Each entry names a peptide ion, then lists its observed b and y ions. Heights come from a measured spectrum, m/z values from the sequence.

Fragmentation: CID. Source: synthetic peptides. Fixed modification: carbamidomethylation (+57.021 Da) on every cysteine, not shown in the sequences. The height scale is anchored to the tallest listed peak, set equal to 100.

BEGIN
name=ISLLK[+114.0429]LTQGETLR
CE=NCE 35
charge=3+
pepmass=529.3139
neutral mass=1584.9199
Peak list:
peak 175.119 / 1.0 y1
peak 201.123 / 8.0 b2
peak 288.203 / 2.0 y2
peak 314.207 / 6.0 b3
peak 352.190 / 8.0 y6^2+
peak 389.251 / 6.0 y3
peak 391.760 / 1.0 b6^2+
peak 402.714 / 14.0 y7^2+
peak 427.292 / 10.0 b4
peak 442.284 / 8.0 b7^2+
peak 459.256 / 15.0 y8^2+
peak 506.313 / 15.0 b8^2+
peak 518.293 / 4.0 y4
peak 575.315 / 41.0 y5
peak 580.325 / 45.0 y9^2+
peak 599.346 / 2.0 b10^2+
peak 636.867 / 29.0 y10^2+
peak 669.429 / 13.0 b5
peak 693.409 / 100.0 y11^2+
peak 703.373 / 23.0 y6
peak 736.925 / 25.0 y12^2+
peak 782.513 / 10.0 b6
peak 804.421 / 4.0 y7
peak 883.561 / 4.0 b7
peak 917.505 / 2.0 y8
END

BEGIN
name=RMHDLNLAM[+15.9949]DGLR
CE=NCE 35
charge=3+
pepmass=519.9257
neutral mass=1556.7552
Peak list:
peak 175.119 / 2.0 y1
peak 213.108 / 2.0 b3^2+
peak 270.621 / 19.0 b4^2+
peak 288.149 / 3.0 b2
peak 304.147 / 5.0 y5^2+
peak 327.163 / 18.0 b5^2+
peak 339.666 / 8.0 y6^2+
peak 345.224 / 15.0 y3
peak 384.185 / 100.0 b6^2+
peak 396.208 / 10.0 y7^2+
peak 425.208 / 7.0 b3
peak 440.727 / 63.0 b7^2+
peak 453.229 / 18.0 y8^2+
peak 460.251 / 21.0 y4
peak 476.245 / 38.0 b8^2+
peak 509.771 / 6.0 y9^2+
peak 540.235 / 19.0 b4
peak 549.763 / 14.0 b9^2+
peak 567.285 / 2.0 y10^2+
peak 607.287 / 74.0 y5
peak 635.814 / 4.0 y11^2+
peak 653.319 / 12.0 b5
peak 678.324 / 69.0 y6
peak 692.329 / 4.0 b12^2+
peak 767.362 / 18.0 b6
peak 791.408 / 15.0 y7
peak 880.446 / 6.0 b7
peak 905.451 / 16.0 y8
peak 951.483 / 2.0 b8
peak 1018.535 / 2.0 y9
END

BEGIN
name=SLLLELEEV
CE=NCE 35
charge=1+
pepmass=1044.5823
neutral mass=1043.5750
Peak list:
peak 314.207 / 1.0 b3
peak 427.292 / 2.0 b4
peak 489.255 / 1.0 y4
peak 556.334 / 14.0 b5
peak 618.298 / 4.0 y5
peak 669.418 / 22.0 b6
peak 731.382 / 5.0 y6
peak 798.461 / 46.0 b7
peak 844.466 / 4.0 y7
peak 927.503 / 100.0 b8
END